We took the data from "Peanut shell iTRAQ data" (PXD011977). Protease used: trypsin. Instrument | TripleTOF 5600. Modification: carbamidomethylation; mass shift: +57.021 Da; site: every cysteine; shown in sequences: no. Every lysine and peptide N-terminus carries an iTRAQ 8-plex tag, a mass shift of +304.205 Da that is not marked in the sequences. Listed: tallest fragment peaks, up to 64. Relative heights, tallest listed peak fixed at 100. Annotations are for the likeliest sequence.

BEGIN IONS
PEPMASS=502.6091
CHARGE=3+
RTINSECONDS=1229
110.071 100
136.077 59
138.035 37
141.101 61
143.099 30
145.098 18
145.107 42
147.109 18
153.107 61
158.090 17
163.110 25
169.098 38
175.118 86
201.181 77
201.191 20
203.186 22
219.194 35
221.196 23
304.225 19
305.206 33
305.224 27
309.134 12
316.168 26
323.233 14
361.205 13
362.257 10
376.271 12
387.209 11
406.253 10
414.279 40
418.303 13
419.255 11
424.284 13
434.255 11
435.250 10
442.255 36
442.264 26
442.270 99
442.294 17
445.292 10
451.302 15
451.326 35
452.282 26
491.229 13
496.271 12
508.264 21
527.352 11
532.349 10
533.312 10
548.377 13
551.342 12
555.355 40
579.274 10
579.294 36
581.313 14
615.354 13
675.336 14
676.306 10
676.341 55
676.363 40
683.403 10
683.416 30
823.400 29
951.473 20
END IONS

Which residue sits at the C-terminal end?
R (arginine).

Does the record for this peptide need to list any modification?
No modification to report.

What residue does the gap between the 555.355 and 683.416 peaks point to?
Observed 128.061, residue mass 128.059, matched to glutamine (Q).

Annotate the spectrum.
175.118 = y1+ +R | 579.294 = y5+ | 676.341 = y6+ +P | 823.400 = y7+ +F | 951.473 = y8+ +Q | 442.270 = b1+ +H | 555.355 = b2+ +L | 683.416 = b3+ +Q | 158.090 = y1-NH3+ | 491.229 = y4-NH3+ | 414.279 = a1+ | 527.352 = a2+ | 316.168 = internal FPA | 110.071 = imm H

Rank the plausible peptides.
HLQFPAFADR - near certain